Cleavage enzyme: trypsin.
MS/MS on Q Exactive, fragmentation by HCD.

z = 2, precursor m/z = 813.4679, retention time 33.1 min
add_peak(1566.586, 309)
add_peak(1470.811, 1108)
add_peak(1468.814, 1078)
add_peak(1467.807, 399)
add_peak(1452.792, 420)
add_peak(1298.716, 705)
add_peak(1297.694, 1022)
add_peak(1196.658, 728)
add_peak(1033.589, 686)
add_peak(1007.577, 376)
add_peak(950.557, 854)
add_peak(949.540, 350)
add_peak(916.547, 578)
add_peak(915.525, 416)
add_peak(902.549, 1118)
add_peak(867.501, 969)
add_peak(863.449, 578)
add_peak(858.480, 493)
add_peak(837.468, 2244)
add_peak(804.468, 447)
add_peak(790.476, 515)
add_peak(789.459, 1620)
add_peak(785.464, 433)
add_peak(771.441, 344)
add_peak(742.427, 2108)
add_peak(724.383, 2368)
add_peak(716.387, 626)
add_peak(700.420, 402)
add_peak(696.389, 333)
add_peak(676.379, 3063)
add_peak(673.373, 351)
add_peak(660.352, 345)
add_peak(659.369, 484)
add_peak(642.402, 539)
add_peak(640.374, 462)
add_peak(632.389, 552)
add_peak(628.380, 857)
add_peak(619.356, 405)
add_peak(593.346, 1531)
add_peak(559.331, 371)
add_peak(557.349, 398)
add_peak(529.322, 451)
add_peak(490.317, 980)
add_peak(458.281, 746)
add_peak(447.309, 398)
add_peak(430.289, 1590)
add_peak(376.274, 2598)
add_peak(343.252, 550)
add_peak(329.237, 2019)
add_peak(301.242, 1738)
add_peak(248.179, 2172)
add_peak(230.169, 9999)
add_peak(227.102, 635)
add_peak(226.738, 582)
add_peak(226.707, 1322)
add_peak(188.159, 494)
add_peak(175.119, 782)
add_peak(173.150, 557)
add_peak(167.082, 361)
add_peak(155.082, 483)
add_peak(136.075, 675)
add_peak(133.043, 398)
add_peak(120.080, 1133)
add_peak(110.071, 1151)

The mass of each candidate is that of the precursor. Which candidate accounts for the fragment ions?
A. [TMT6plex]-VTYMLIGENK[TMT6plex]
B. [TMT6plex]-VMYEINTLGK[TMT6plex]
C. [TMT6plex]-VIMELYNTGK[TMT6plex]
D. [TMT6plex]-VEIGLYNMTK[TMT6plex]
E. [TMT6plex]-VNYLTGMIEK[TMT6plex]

A = [TMT6plex]-VTYMLIGENK[TMT6plex]. Matched b and y ions: 16 for A, 3 for B, 3 for C, 5 for D and 3 for E.

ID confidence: very strong
Annotation: 136.075 = imm(Y); 230.169 = tag ion; 301.242 = a1; 329.237 = b1; 376.274 = y1; 430.289 = b2; 490.317 = y2; 593.346 = b3; 619.356 = y3; 676.379 = y4; 696.389 = a4; 724.383 = b4; 771.441 = y5-H2O; 789.459 = y5; 790.476 = y5 13C; 804.468 = p-H2O++; 837.468 = b5; 902.549 = y6; 950.557 = b6; 1007.577 = b7; 1033.589 = y7; 1196.658 = y8; 1297.694 = y9; 1298.716 = y9 13C